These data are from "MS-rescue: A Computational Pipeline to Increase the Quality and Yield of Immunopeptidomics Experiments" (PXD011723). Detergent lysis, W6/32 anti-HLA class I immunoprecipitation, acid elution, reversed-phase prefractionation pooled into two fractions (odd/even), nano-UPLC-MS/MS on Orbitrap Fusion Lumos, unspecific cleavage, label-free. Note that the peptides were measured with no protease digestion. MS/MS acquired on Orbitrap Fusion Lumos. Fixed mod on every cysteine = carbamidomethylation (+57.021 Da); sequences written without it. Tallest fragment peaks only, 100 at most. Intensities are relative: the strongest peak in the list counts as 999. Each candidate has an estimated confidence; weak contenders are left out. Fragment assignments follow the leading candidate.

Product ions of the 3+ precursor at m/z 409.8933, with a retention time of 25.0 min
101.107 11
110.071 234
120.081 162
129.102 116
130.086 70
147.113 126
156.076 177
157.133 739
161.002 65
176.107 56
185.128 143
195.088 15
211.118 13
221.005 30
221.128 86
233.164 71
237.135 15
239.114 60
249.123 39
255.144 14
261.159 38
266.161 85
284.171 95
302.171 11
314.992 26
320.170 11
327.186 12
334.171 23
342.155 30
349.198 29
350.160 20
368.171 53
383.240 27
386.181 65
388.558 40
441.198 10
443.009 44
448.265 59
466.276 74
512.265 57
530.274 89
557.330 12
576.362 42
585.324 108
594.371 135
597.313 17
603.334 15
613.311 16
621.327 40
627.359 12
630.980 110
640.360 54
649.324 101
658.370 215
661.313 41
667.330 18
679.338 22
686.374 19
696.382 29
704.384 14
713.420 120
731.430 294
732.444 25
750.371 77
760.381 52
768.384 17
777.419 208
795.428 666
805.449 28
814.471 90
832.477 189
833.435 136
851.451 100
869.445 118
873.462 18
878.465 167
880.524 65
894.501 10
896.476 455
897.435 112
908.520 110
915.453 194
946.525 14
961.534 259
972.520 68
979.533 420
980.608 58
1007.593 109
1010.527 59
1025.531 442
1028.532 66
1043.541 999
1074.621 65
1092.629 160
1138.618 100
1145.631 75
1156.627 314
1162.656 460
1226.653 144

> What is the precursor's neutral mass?
In daltons, 1226.658, from (m/z − 1.00728) × 3.

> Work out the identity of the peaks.
101.107	K immonium
110.071	H immonium
120.081	F immonium
129.102	y(1)-H2O+
130.086	y(1)-NH3+
147.113	y(1)+
157.133	a(2)+
185.128	b(2)+
211.118	int. TH-CO
221.128	int. FT-CO
233.164	int. LF-CO
237.135	int. VH
239.114	int. TH
249.123	int. FT
261.159	int. LF
266.161	y(2)-H2O+
284.171	y(2)+
368.171	int. FTH-H2O
383.240	y(3)+
386.181	int. FTH
388.558	precursor-CH4SO+++
466.276	y(4)-CH4SO+
512.265	y(4)-H2O+
530.274	y(4)+
594.371	y(5)-CH4SO+
658.370	y(5)+
731.430	y(6)-CH4SO+
795.428	y(6)+
832.477	y(7)-CH4SO+
878.465	y(7)-H2O+
896.476	y(7)+
1025.531	y(8)-H2O+
1043.541	y(8)+
1092.629	y(9)-CH4SO+
1138.618	y(9)-H2O+
1156.627	y(9)+

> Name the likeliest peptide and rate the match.
ALFTHKM(+15.99)VHK
ID confidence: confident, 99%
Alternative assignments: none

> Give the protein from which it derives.
Zinc finger Y-chromosomal protein (ZFY, P08048), residues 498 to 507; it is shared, with other genes numbering 1.

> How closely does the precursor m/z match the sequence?
-1.1 ppm, based on a calculated m/z of 409.8937.